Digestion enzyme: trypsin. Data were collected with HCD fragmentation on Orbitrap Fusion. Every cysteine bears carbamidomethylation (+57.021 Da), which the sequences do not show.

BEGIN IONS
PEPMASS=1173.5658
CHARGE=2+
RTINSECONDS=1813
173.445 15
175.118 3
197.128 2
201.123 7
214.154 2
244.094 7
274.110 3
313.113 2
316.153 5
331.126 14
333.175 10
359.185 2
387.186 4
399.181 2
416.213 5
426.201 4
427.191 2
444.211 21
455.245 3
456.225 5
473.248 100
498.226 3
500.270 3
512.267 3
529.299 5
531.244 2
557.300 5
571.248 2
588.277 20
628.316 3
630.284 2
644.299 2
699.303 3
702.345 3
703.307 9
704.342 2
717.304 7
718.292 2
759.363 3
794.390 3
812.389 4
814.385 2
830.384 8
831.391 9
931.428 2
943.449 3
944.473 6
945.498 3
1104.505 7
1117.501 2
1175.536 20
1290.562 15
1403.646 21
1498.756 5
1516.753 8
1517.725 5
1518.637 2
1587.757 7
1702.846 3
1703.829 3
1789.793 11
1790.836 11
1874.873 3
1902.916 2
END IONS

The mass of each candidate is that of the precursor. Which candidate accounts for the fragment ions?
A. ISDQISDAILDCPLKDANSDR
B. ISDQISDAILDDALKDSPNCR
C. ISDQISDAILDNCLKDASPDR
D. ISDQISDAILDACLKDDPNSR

It is D, ISDQISDAILDACLKDDPNSR.

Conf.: firm
Assignments: y4 473.248, b4 444.211, y12 1403.646, y10 1175.536, y5 588.277, y11 1290.562, internal SDQ 331.126, y6 703.307, y7 831.391, b8 830.384, y13 1516.753, internal DQ 244.094, y9 1104.505, b2 201.123, y14 1587.757, y8 944.473, y13-H2O 1498.756, y4-NH3 456.225, a5 529.299, a4 416.213, b5 557.300, b3 316.153, internal ISDA 387.186, b8-H2O 812.389, b4-H2O 426.201, y4-H2O 455.245, y1 175.118, b7 759.363, y12^2 702.345, y14^2 794.390, y17-NH3^2 943.449, y17 1902.916, y7-NH3 814.385, y5-NH3 571.248, internal SDQ-H2O 313.113, b4-NH3 427.191